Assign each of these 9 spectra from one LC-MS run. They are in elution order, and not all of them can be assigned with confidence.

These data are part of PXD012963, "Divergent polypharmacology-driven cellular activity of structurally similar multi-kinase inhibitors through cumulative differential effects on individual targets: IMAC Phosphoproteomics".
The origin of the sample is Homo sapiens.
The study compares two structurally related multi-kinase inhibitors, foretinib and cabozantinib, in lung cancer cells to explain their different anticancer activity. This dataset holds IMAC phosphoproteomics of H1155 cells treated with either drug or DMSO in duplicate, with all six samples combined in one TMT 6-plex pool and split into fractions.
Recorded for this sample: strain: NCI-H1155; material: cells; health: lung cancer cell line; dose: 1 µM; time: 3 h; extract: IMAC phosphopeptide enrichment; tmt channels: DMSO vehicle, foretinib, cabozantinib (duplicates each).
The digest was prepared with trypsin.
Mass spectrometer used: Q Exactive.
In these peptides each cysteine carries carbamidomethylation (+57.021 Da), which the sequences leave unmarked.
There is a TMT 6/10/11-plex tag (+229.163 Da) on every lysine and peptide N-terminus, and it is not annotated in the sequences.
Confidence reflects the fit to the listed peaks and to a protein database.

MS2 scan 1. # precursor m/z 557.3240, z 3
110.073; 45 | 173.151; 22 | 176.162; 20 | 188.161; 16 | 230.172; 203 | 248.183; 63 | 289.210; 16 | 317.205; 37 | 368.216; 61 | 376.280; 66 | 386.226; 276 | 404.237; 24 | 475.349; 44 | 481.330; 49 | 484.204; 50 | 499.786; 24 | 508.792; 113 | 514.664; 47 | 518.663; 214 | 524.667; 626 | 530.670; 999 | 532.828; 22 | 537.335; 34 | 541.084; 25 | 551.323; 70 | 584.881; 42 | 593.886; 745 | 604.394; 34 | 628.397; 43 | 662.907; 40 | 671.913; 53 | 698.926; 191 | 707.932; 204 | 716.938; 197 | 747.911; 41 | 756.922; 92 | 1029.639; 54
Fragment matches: 376.280 y1 +K | 475.349 y2 +V | 604.394 y3 +E | 481.330 y4++ +K | 593.886 y6++ +PQ | 317.205 b1 +S | 484.204 b2 +S[Phospho] | 584.881 y6-H2O++ | 628.397 y7-H3PO4++ | 386.226 b2-H3PO4 | 289.210 a1 | 524.667 prec-H3PO4+++ | 551.323 prec-H2O+++ | 230.172 whole tag
Peptide: SS[Phospho]PQKEVK (prob. 99%)

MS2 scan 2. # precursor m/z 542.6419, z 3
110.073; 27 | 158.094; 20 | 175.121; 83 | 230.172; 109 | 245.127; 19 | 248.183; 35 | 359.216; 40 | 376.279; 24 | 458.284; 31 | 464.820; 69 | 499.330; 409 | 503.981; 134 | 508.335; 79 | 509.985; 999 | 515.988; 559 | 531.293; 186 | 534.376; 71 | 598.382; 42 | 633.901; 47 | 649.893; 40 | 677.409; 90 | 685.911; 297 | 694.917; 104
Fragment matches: 175.121 y1 +R | 531.293 y5 | 359.216 b1 +E | 458.284 b2 +V | 464.820 b4++ +IK | 158.094 y1-NH3 | 245.127 y2-NH3 | 499.330 b5-H3PO4++ | 598.382 b7-H3PO4++ | 633.901 b8-H3PO4++ | 509.985 prec-H3PO4+++ | 230.172 whole tag
Peptide: EVIKS[Phospho]PTASR (prob. 99%)

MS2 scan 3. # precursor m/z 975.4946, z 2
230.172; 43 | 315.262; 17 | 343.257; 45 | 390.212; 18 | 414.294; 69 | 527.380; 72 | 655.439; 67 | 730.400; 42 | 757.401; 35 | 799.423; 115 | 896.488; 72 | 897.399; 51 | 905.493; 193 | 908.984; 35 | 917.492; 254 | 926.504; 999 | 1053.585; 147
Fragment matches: 390.212 y3 +QSR | 730.400 y6 +PSR | 897.399 y7 +S[Phospho] | 343.257 b1 +L | 414.294 b2 +A | 527.380 b3 +I | 655.439 b4 +Q | 1053.585 b8 | 799.423 y7-H3PO4 | 315.262 a1 | 926.504 prec-H3PO4++ | 230.172 whole tag
Peptide: LAIQGPEDS[Phospho]PSRQSR (prob. 90%) or LAIQGPEDSPS[Phospho]RQSR (prob. 5%)

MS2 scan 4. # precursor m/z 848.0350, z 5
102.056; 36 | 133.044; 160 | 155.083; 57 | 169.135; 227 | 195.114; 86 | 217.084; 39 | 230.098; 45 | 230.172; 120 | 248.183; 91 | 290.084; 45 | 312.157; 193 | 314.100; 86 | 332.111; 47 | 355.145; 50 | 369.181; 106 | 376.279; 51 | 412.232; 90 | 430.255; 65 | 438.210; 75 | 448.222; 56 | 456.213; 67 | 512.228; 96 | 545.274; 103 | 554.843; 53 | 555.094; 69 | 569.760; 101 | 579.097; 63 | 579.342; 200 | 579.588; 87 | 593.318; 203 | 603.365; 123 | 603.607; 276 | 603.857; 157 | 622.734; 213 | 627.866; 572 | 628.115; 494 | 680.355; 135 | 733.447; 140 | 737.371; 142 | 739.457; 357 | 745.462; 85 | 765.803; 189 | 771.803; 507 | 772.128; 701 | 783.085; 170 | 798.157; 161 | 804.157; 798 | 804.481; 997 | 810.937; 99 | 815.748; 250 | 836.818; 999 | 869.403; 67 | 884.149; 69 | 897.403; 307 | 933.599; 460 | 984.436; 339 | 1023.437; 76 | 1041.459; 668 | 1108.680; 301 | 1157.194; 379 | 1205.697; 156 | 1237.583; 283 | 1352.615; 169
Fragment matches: 376.279 y1 +K | 933.599 y10++ | 622.734 y10+++ | 836.818 y16+++ | 430.255 b2 +EA | 593.318 b3 +Y | 680.355 b4 +S | 737.371 b5 +G | 897.403 b6 +C | 984.436 b7 +S | 1041.459 b8 +G | 1237.583 b10 +PV | 1352.615 b11 +D | 1108.680 y14-H3PO4++ | 312.157 int PVD | 314.100 int DSE-H2O | 332.111 int DSE | 355.145 int CPP | 369.181 int GPVD | 102.056 E immonium | 133.044 C(cam) immonium | 230.172 whole tag
Peptide: EAYSGCSGPVDSECPPPPSS[Phospho]PVHKAELEKK (prob. 70%) or EAYSGCSGPVDSECPPPPS[Phospho]SPVHKAELEKK (prob. 20%)

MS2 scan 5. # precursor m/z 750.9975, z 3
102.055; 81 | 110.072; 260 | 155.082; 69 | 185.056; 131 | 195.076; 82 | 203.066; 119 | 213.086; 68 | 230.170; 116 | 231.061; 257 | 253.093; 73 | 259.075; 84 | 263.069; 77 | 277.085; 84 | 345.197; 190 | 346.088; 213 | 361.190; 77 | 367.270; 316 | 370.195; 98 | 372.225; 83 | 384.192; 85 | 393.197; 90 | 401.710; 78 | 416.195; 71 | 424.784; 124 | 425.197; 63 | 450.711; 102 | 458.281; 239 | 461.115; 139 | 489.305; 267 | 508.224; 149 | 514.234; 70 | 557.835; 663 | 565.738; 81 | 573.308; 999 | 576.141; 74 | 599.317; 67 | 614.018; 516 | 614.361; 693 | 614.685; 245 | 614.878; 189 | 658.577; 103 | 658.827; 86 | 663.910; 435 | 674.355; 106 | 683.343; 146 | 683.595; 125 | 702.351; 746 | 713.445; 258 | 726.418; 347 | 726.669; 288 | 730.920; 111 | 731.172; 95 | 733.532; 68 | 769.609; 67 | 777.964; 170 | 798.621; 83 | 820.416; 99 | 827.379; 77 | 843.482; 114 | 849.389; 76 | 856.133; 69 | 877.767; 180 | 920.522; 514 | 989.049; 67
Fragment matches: 393.197 y4++ | 450.711 y5++ +D | 508.224 y6++ +D | 345.197 b1 +D | 384.192 y4-H2O++ | 102.055 E immonium | 230.170 whole tag
Peptide: DCLY[Phospho]EVFDDLES[Phospho]K (prob. 90%)

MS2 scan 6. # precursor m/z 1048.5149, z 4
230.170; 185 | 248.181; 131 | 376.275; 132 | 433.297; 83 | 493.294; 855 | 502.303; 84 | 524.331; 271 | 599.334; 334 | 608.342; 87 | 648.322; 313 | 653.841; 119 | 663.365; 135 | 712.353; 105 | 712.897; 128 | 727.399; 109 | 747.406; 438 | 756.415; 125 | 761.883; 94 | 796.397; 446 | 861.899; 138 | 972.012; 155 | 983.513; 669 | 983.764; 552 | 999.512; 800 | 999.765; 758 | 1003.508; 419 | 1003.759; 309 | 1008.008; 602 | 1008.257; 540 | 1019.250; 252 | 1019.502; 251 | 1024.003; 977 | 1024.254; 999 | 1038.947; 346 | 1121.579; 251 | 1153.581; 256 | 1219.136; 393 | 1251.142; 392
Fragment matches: 376.275 y1 +K | 433.297 y2 +G | 524.331 y5++ +KQE | 727.399 y8++ +YQD | 972.012 y13++ | 1153.581 y16++ +SEM[Oxidation] | 648.322 b8++ | 712.353 b9++ +Q | 761.883 b10++ +V | 1121.579 y16-CH4SO++ | 493.294 b6-H3PO4++ | 599.334 b8-H3PO4++ | 663.365 b9-H3PO4++ | 712.897 b10-H3PO4++ | 796.397 b11-H3PO4++ | 1024.003 prec-H3PO4++++ | 230.170 whole tag | 1024.254 prec-H3PO4++++ M+1
Peptide: SGKQGS[Phospho]PDQVS[Phospho]PVSEM[Oxidation]TSTSLYQDKQEGK (prob. 65%) or S[Phospho]GKQGSPDQVS[Phospho]PVSEM[Oxidation]TSTSLYQDKQEGK (prob. 10%)

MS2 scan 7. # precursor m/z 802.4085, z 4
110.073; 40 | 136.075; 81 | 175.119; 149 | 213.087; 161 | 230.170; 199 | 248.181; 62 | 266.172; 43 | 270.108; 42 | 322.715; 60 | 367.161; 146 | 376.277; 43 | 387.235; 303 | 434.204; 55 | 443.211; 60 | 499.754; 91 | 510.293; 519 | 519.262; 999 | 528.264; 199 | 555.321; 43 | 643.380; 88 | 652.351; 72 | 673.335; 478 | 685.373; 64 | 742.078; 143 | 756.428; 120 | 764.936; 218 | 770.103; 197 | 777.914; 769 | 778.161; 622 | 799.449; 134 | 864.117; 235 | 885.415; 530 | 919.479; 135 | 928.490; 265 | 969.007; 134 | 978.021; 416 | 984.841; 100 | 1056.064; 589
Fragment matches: 175.119 y1 +R | 266.172 y4++ +SLR | 322.715 y5++ +I | 387.235 y6++ +E | 764.936 y11++ | 510.293 y11+++ | 519.262 b3 +SSD | 673.335 b5 +PG | 885.415 b7 +PD | 928.490 y8-NH3 | 643.380 y9-NH3++ | 799.449 y12-H3PO4++ | 978.021 y15-H3PO4++ | 1056.064 y17-H3PO4++ | 777.914 prec-H3PO4++++ | 213.087 int DP | 270.108 int DPG | 367.161 int DPGP | 230.170 whole tag | 778.161 prec-H3PO4++++ M+1
Peptide: SSDPGPDIGVVEES[Phospho]PEKGDEISLRR (prob. 90%)

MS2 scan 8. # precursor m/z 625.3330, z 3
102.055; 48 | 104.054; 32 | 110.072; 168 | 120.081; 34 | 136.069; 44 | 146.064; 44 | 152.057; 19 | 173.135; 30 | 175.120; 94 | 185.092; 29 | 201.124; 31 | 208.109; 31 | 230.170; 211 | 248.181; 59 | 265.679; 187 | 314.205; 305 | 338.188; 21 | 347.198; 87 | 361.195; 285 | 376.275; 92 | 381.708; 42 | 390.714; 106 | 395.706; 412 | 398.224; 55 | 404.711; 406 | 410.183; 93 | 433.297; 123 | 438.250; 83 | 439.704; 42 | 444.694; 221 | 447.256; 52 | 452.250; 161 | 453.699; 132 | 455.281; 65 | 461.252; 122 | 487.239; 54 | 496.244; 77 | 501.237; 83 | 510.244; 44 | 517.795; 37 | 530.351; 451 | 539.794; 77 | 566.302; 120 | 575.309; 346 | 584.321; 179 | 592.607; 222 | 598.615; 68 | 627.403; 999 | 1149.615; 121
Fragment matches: 376.275 y1 +K | 433.297 y2 +G | 530.351 y3 +P | 265.679 y3++ | 627.403 y4 +P | 314.205 y4++ | 410.183 b5++ | 453.699 b6++ +S | 510.244 b7++ +L | 455.281 b3-H3PO4 | 584.321 b4-H3PO4 | 361.195 b5-H3PO4++ | 404.711 b6-H3PO4++ | 444.694 b6-H2O++ | 461.252 b7-H3PO4++ | 501.237 b7-H2O++ | 517.795 b8-H3PO4++ | 1149.615 b9-H3PO4 | 575.309 b9-H3PO4++ | 201.124 int SL | 102.055 E immonium | 110.072 H immonium | 230.170 whole tag
Peptide: VGS[Phospho]EHSLLDPPGK (prob. 99%)

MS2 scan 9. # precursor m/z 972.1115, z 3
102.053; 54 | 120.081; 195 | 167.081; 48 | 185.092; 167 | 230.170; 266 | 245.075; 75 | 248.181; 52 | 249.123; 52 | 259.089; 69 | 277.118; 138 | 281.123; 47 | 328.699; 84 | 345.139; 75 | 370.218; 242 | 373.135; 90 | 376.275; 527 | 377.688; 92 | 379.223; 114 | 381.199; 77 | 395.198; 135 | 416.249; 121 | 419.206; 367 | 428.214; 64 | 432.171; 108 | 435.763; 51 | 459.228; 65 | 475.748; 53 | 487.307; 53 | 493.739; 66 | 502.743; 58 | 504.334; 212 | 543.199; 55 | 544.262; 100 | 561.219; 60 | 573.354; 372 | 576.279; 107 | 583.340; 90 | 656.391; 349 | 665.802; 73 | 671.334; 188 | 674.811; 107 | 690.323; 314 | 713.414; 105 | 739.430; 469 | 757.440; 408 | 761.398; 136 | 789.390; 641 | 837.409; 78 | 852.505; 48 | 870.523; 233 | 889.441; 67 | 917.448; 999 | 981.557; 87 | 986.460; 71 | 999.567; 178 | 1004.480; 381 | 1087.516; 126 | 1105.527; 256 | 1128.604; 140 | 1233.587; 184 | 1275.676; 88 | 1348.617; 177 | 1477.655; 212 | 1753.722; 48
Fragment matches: 376.275 y1 +K | 504.334 y2 +Q | 671.334 y3 +S[Phospho] | 416.249 b1 +W | 576.279 b2 +C | 690.323 b3 +N | 789.390 b4 +V | 917.448 b5 +Q | 1004.480 b6 +S | 1105.527 b7 +T | 1233.587 b8 +Q | 1348.617 b9 +D | 1477.655 b10 +E | 487.307 y2-NH3 | 573.354 y3-H3PO4 | 1087.516 b7-H2O | 761.398 a4 | 245.075 int DE | 249.123 int EF-CO | 277.118 int EF | 345.139 int TQD | 373.135 int QDE | 432.171 int STQD | 120.081 F immonium | 230.170 whole tag
Peptide: WCNVQSTQDEFEELTM[Oxidation]S[Phospho]QK (prob. 99%)